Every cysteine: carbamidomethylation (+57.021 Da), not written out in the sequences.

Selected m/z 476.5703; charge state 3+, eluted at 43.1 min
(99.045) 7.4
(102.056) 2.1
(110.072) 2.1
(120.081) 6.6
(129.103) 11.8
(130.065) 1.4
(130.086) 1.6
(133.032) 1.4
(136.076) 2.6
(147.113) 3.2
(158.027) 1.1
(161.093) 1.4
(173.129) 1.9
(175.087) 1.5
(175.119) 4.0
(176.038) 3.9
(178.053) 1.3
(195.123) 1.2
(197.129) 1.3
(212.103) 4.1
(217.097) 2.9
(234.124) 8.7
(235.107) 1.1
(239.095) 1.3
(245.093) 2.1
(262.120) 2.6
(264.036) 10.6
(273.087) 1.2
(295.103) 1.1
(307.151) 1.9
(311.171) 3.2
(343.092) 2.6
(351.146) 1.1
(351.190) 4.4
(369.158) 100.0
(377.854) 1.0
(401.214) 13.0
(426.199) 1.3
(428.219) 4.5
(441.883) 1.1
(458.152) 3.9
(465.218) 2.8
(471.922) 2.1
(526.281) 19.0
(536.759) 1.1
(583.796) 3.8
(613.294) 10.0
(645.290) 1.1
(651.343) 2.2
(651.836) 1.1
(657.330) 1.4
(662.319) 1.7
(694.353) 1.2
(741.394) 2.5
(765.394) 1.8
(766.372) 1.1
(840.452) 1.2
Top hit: NFDPNVKPDPER
Est. probability: 99%
Chemical formula: C62H94N18O21
Calculated mass: 1426.6841 Da
Precursor error: +3.5 ppm
Share of listed intensity explained: 32%
Bonds covered: 8 of 11
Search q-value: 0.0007
Source protein: Signal recognition particle subunit SRP72 (WBGene00107364, A0A2A6CCP2)
Organism: Pristionchus pacificus
Order not fixed by the main ion series: P4-N5, P8-D9, P10-E11
Fragment assignments: 102.056 E immonium, 120.081 F immonium, 175.119 y1, 234.124 a2, 245.093 b2-17, 262.120 b2, 307.151 y5(2+), 311.171 PNV internal, 351.190 y9(3+), 401.214 y3, 426.199 DPNV internal, 526.281 y9(2+), 583.796 y10(2+), 613.294 y5, 651.343 PNVKPD internal, 657.330 y11(2+), 741.394 y6, 840.452 y7

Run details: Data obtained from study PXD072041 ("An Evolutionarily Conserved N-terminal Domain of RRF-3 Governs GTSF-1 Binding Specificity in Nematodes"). The study's record names Caenorhabditis briggsae and Pristionchus pacificus. The sample: material: whole animals (gravid adults); genotype: wild type; treatment: IgG control (rabbit IgG); time: adult; extract: immunoprecipitation. The enzyme used for digestion was trypsin. Tandem mass spectra were obtained on Q Exactive Plus by means of HCD fragmentation.